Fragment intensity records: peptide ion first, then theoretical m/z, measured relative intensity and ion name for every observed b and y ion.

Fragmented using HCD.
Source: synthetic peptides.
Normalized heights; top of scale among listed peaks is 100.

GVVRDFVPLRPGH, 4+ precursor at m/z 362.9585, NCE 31
mz:156.0768; ab:61; ion:y1+
mz:157.0972; ab:11; ion:b2+
mz:213.0982; ab:6; ion:y2+
mz:226.1345; ab:3; ion:y6+++
mz:290.1717; ab:2; ion:y5++
mz:310.1510; ab:24; ion:y3+
mz:338.6981; ab:93; ion:y6++
mz:388.2323; ab:9; ion:y7++
mz:398.5561; ab:4; ion:y10+++
mz:431.5789; ab:49; ion:y11+++
mz:431.9191; ab:25; ion:b12+++
mz:466.2521; ab:18; ion:y4+
mz:492.2873; ab:10; ion:b9++
mz:519.2800; ab:25; ion:y9++
mz:527.2936; ab:16; ion:b5+
mz:570.3378; ab:2; ion:b10++
mz:579.3362; ab:42; ion:y5+
mz:674.3621; ab:19; ion:b6+
mz:676.3889; ab:100; ion:y6+

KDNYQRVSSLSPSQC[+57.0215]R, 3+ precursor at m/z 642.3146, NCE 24
mz:175.1190; ab:8; ion:y1+
mz:244.1292; ab:9; ion:b2+
mz:324.1501; ab:27; ion:y5++
mz:367.6661; ab:10; ion:y6++
mz:403.2012; ab:3; ion:b6++
mz:452.7354; ab:6; ion:b7++
mz:496.2514; ab:10; ion:b8++
mz:539.7675; ab:6; ion:b9++
mz:596.3094; ab:29; ion:b10++
mz:638.8250; ab:8; ion:y11++
mz:639.8255; ab:70; ion:b11++
mz:647.2930; ab:66; ion:y5+
mz:649.2940; ab:4; ion:b5+
mz:688.3519; ab:4; ion:b12++
mz:702.8542; ab:8; ion:y12++
mz:731.8679; ab:3; ion:b13++
mz:734.3250; ab:27; ion:y6+
mz:784.3859; ab:14; ion:y13++
mz:841.4073; ab:43; ion:y14++
mz:847.4091; ab:6; ion:y7+
mz:898.9208; ab:100; ion:y15++
mz:934.4411; ab:7; ion:y8+
mz:1021.4731; ab:4; ion:y9+

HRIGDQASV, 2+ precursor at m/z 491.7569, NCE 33
mz:118.0863; ab:15; ion:y1+
mz:205.1183; ab:44; ion:y2+
mz:232.6400; ab:1; ion:b4++
mz:276.1554; ab:2; ion:y3+
mz:290.1535; ab:29; ion:b5++
mz:294.1673; ab:15; ion:b2+
mz:354.1828; ab:100; ion:b6++
mz:389.7014; ab:64; ion:b7++
mz:404.2140; ab:1; ion:y4+
mz:407.2514; ab:2; ion:b3+
mz:433.2174; ab:30; ion:b8++
mz:464.2728; ab:2; ion:b4+
mz:579.2997; ab:53; ion:b5+
mz:689.3464; ab:2; ion:y7+
mz:707.3583; ab:41; ion:b6+
mz:778.3954; ab:35; ion:b7+
mz:845.4476; ab:5; ion:y8+
mz:865.4275; ab:9; ion:b8+

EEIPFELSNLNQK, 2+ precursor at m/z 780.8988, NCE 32
mz:147.1128; ab:4; ion:y1+
mz:259.0925; ab:100; ion:b2+
mz:275.1714; ab:4; ion:y2+
mz:372.1765; ab:9; ion:b3+
mz:389.2143; ab:14; ion:y3+
mz:469.2293; ab:1; ion:b4+
mz:502.2984; ab:7; ion:y4+
mz:546.7878; ab:1; ion:y9++
mz:595.3142; ab:41; ion:y10++
mz:616.3413; ab:10; ion:y5+
mz:651.8563; ab:5; ion:y11++
mz:703.3734; ab:29; ion:y6+
mz:745.3403; ab:1; ion:b6+
mz:816.4574; ab:25; ion:y7+
mz:858.4244; ab:1; ion:b7+
mz:945.5000; ab:30; ion:y8+
mz:1092.5684; ab:18; ion:y9+
mz:1172.5834; ab:8; ion:b10+
mz:1189.6212; ab:62; ion:y10+
mz:1302.7052; ab:2; ion:y11+
mz:1414.6849; ab:1; ion:b12+

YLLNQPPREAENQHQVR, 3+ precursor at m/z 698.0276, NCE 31
mz:175.1190; ab:5; ion:y1+
mz:270.1561; ab:1; ion:y4++
mz:274.1874; ab:1; ion:y2+
mz:277.1547; ab:35; ion:b2+
mz:390.2387; ab:4; ion:b3+
mz:391.2068; ab:2; ion:y6++
mz:402.2459; ab:1; ion:y3+
mz:504.2816; ab:2; ion:b4+
mz:539.3049; ab:3; ion:y4+
mz:632.3402; ab:3; ion:b5+
mz:633.8185; ab:1; ion:y10++
mz:682.3449; ab:6; ion:y11++
mz:730.8713; ab:79; ion:y12++
mz:781.4064; ab:4; ion:y6+
mz:794.9006; ab:16; ion:y13++
mz:851.9221; ab:59; ion:y14++
mz:908.4641; ab:100; ion:y15++
mz:909.9478; ab:10; ion:b15++
mz:910.4490; ab:1; ion:y7+
mz:965.0061; ab:14; ion:y16++
mz:981.4861; ab:1; ion:y8+

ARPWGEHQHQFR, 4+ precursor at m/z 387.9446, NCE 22
mz:161.5973; ab:1; ion:y2++
mz:175.1190; ab:9; ion:y1+
mz:225.6266; ab:17; ion:y3++
mz:228.1455; ab:24; ion:b2+
mz:256.1424; ab:13; ion:b4++
mz:284.6532; ab:7; ion:b5++
mz:284.8123; ab:29; ion:y6+++
mz:294.1561; ab:5; ion:y4++
mz:322.1874; ab:35; ion:y2+
mz:325.1983; ab:3; ion:b3+
mz:327.8265; ab:3; ion:y7+++
mz:346.8336; ab:13; ion:y8+++
mz:349.1745; ab:19; ion:b6++
mz:358.1854; ab:51; ion:y5++
mz:367.1775; ab:32; ion:b9+++
mz:409.8637; ab:18; ion:b10+++
mz:417.7039; ab:11; ion:b7++
mz:426.7148; ab:70; ion:y6++
mz:441.2110; ab:56; ion:y10+++
mz:450.2459; ab:54; ion:y3+
mz:481.7332; ab:17; ion:b8++
mz:491.2361; ab:17; ion:y7++
mz:493.2447; ab:20; ion:y11+++
mz:511.2776; ab:6; ion:b4+
mz:519.7468; ab:100; ion:y8++
mz:550.2626; ab:30; ion:b9++
mz:568.2991; ab:19; ion:b5+
mz:587.3049; ab:11; ion:y4+
mz:612.7865; ab:15; ion:y9++
mz:614.2919; ab:2; ion:b10++
mz:661.3129; ab:1; ion:y10++
mz:697.3416; ab:12; ion:b6+
mz:715.3634; ab:7; ion:y5+
mz:834.4006; ab:2; ion:b7+
mz:962.4591; ab:4; ion:b8+